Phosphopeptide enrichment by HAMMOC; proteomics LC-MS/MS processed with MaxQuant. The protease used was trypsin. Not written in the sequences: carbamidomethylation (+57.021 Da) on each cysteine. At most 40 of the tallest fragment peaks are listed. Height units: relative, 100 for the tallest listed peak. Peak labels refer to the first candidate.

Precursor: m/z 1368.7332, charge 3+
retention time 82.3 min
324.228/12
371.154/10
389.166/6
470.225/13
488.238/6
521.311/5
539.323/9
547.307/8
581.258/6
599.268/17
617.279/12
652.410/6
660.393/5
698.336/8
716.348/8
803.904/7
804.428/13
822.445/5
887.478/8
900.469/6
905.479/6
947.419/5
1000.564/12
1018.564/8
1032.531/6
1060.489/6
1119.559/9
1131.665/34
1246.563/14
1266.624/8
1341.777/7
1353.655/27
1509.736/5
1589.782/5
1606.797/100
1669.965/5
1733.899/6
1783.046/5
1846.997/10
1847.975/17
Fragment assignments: 324.23: internal ILP; 371.15: b4-18; 389.17: b4; 470.23: b5-18; 488.24: b5; 539.32: internal PLLSQ; 547.31: y5; 599.27: b6-18; 617.28: b6; 660.39: y6; 698.34: b7-18; 716.35: b7; 803.90: y15^2; 900.47: y8-17; 1032.53: y9; 1119.56: y10; 1266.62: y11; 1353.66: y12; 1509.74: y14; 1589.78: y15-17; 1606.80: y15; 1733.90: b18; 1847.00: b19
Peptide call: SATEVEVPVIGGHSGVTILPLLSQIPGVSFSDQEIADLTK
P(correct): 90%
Other contenders: none
PTMs: none
Elemental formula: C183H299N45O61
Bonds covered: 14 of 39
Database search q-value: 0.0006
Observed mass: 4103.178 Da
Stretches of unproven order: S1-E4, P8-I18, P20-I25, G27-V28, D32-E34, A36-K40